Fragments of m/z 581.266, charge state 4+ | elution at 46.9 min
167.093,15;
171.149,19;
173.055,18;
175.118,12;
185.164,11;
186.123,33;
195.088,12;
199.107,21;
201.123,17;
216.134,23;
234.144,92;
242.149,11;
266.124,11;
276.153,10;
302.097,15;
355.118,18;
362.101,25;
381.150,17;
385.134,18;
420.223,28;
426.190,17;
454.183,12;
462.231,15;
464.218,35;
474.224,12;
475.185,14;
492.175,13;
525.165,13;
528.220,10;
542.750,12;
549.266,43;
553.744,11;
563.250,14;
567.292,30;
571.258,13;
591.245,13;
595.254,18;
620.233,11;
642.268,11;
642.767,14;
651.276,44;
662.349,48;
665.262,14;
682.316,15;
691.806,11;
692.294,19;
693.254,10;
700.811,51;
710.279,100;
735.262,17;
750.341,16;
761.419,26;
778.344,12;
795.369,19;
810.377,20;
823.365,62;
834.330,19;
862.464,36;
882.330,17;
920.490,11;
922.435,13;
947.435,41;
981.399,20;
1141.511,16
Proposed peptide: (cam)-KYDMDLVVC(cam)GHHQDFWSK
Match confidence: about even, 60%
Could also be: K(cam)YDMDLVVC(cam)GHHQDFWSK - less likely, 25%
Protein: Universal stress protein A (uspA, P0AED2) | Protein positions: 101-118 | Precursor neutral mass: 2321.035 Da
Annotated peaks for the leading candidate: b5+ (710.28); y2+ (234.14); b6+ (823.37); y11++ (700.81); y10++ (651.28); y7+ (947.44); b3+ (464.22); b1+ (186.12); y4+ (567.29); y3+ (420.22); internal-DMD (362.10); y2-H2O+ (216.13); y6+ (810.38); y11-NH3++ (692.29); a6+ (795.37); b4+ (595.25); internal-C(cam)GH (355.12); internal-HQD (381.15); y12++ (750.34); y9+ (1141.51); internal-GH-CO (167.09); y5+ (682.32); internal-DMDL (475.19); y10-NH3++ (642.77); b7+ (922.44); internal-YDMD (525.17); internal-C(cam)GHH (492.18); y9++ (571.26); y7++ (474.22); y8++ (542.75); internal-GH (195.09); internal-VC(cam)GH (454.18); y10-H2O++ (642.27); internal-HQ (266.12); y11-H2O++ (691.81); b5-NH3+ (693.25); internal-HQDF (528.22)

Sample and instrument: The biological material was derived from Escherichia coli. Digest: trypsin. MS/MS on Q Exactive, fragmentation by HCD.